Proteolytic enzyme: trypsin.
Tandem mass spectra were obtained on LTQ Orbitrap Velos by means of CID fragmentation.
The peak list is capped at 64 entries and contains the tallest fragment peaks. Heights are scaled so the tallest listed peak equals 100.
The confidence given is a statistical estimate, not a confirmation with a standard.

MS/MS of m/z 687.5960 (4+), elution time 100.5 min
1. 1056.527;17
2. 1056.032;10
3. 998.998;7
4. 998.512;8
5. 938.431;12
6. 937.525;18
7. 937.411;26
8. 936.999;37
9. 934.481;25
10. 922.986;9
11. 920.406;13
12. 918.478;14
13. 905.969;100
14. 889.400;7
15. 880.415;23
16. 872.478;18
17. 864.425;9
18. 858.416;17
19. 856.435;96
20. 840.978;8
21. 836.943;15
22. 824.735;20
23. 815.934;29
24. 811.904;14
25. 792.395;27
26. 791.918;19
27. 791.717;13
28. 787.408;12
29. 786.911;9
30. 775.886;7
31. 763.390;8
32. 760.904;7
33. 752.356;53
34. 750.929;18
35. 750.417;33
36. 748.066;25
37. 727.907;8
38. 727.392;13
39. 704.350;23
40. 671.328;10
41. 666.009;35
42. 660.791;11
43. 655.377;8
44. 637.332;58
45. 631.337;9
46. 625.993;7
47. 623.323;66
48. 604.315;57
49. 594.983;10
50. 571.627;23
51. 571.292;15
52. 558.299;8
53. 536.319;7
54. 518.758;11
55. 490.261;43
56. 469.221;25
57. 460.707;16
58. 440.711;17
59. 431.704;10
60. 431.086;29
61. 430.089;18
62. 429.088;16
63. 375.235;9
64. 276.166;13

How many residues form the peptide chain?
Residues: 24.

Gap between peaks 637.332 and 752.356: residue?
Observed 115.024, residue mass 115.027, matched to aspartate (D).

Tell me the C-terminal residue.
R, that is, arginine.

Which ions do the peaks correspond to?
b16++ (905.969), b15++ (856.435), b17+++ (623.323), y5 (637.332), b16+++ (604.315), y6 (752.356), y4 (490.261), b18+++ (666.009), y8++ (469.221), b17++ (934.481), y7 (880.415), b15+++ isotope (571.627), b22+++ (824.735), b14++ (791.918), y7++ (440.711), b23+++ (858.416), b19++ isotope (1056.527), y8-NH3++ (460.707), b15+++ (571.292), y2 (276.166), b13++ (727.392), b21+++ (791.717), y8-NH3 (920.406), y9++ (518.758), b19++ (1056.032), y7-H2O++ (431.704), y3 (375.235), b18++ (998.512)

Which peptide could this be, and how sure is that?
  LRFGIGELTDHTLEEVGQDFDVTR	0.99

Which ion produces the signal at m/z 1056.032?
The signal at m/z 1056.032 corresponds to b19++, namely the first 19 residues (LRFGIGELTDHTLEEVGQD), charge 2+.

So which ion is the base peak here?
The peak at m/z 905.969 is assigned to b16++, which represents the first 16 residues (LRFGIGELTDHTLEEV), charge 2+.

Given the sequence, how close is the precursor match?
The calculated m/z comes out at 687.5963, for an error of -0.5 ppm.

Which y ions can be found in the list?
y2, y3, y4, y5, y6, y7, y8 and y9.